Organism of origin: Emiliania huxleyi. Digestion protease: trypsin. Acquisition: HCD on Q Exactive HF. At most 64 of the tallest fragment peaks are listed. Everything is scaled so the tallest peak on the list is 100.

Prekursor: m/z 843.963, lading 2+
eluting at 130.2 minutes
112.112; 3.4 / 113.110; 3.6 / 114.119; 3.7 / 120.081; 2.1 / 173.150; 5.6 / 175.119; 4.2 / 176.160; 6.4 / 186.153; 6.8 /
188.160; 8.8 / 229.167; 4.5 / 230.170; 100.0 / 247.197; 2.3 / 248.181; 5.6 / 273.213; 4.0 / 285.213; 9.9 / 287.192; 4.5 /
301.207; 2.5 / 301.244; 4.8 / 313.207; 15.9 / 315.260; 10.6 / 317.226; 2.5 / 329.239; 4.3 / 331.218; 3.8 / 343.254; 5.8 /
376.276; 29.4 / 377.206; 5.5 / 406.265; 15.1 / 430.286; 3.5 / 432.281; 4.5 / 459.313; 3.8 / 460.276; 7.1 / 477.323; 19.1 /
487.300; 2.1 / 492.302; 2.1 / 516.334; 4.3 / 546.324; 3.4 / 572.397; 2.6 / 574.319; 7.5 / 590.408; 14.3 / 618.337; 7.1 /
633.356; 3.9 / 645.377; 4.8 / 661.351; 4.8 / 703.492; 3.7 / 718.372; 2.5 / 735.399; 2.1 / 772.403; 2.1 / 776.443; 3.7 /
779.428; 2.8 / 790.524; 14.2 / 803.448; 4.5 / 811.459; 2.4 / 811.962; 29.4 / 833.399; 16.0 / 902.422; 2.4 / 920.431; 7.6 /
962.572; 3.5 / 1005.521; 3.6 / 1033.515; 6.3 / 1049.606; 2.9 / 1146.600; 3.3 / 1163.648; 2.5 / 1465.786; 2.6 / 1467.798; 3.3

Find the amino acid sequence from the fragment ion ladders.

Precursor (2+) at m/z 843.963: neutral mass 1685.911 Da.

Here is the y series, read from the C-terminus and starting from water plus a proton (19.018):
y1 376.276: +357.258 = K(+229.16)
y2 477.323: +101.047 = T
y3 590.408: +113.085 = L/I
y4 703.492: +113.084 = L/I
y5 790.524: +87.032 = S
y7 962.572: +172.048 = a gap (could be D + G, in either order)
y8 1049.606: +87.034 = S
y9 1163.648: +114.042 = N
Taking the last y ion from MH+ leaves 523.27 = a gap (could be F + M(+15.99), or M + Y, after taking off the terminal +229.16, in either order)

That gives [gap 523.27]NS[gap 172.048]SLLTK[TMT6plex]; these steps do not settle the rest. L = Leu or Ile.

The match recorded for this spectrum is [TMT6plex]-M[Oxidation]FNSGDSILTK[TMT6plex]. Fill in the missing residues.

- [TMT6plex]-M[Oxidation]F: calculated 523.267, observed 523.27
- GD: calculated 172.048, observed 172.048
The peptide's calculated mass is 1685.906 Da.

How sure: near certain
Identified fragments: 376.276 = y1, 477.323 = y2, 590.408 = y3, 703.492 = y4, 790.524 = y5, 962.572 = y7, 1049.606 = y8, 1163.648 = y9, 377.206 = b1, 459.313 = y2-H2O, 572.397 = y3-H2O, 460.276 = b2-CH4SO, 574.319 = b3-CH4SO, 661.351 = b4-CH4SO, 718.372 = b5-CH4SO, 833.399 = b6-CH4SO, 920.431 = b7-CH4SO, 1033.515 = b8-CH4SO, 1146.600 = b9-CH4SO, 811.962 = precursor-CH4SO^2, 120.081 = imm. F, 230.170 = whole tag